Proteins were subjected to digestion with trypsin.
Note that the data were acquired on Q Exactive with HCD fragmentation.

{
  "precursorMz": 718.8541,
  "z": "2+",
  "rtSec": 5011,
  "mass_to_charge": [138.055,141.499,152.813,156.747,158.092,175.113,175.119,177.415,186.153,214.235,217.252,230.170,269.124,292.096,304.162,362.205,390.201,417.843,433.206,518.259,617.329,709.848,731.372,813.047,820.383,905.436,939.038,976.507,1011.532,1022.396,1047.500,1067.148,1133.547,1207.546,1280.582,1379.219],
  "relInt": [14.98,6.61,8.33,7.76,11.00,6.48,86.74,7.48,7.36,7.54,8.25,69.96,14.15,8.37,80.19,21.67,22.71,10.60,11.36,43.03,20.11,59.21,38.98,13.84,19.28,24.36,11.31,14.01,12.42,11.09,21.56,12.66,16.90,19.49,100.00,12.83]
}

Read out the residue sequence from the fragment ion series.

With a charge of 2+, the precursor at m/z 718.8541 amounts to 1435.694 Da as a neutral molecule.

Here is the y series, read from the C-terminus and starting from water plus a proton (19.018):
y1 175.119: +156.101 = R
y2 304.162: +129.043 = E
y3 433.206: +129.044 = E
y? 820.383: +387.177 = a stretch of undetermined residues
y? 1047.500: +227.117 = perhaps L/I + N, or Q + V (order unknown)
MH+ - last y ion: 389.20 = C(+57.02) with the terminal +229.16

b-ion series, N-terminus onward, starting at 1.007 (a proton):
b1 390.201: +389.194 = C(+57.02) with the terminal +229.16
b2 518.259: +128.058 = Q
b3 617.329: +99.070 = V
b4 731.372: +114.043 = N
b6 905.436: +174.064 = maybe S + S
b8 1133.547: +228.111 = perhaps D + L/I, or E + V, or M + P (order unknown)
Gap between the last b ion and the whole peptide (MH+, less water): 285.14 = perhaps E + R, or V + W (order unknown)

Given the precursor mass, the b ion at 905.436 and the y ion at 433.206 break bonds that are 99.07 apart: V

Reading, N- to C-terminus: [+229.1629]-C[+57.0215]QVN<gap 174.064>VEER (unresolved stretches are given as masses).

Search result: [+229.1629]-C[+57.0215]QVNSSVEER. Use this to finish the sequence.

- SS: calculated 174.064, observed 174.064
Whole peptide: calculated 1435.693 Da, measured 1435.694.

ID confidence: 99%
Ion assignments: y1-NH3 (158.09) | y1 (175.12) | tag ion (230.17) | y2 (304.16) | a1 (362.21) | b1 (390.20) | y3 (433.21) | b2 (518.26) | b3 (617.33) | prec-H2O++ (709.85) | b4 (731.37) | y7 (820.38) | b6 (905.44) | y9 (1047.50) | b8 (1133.55)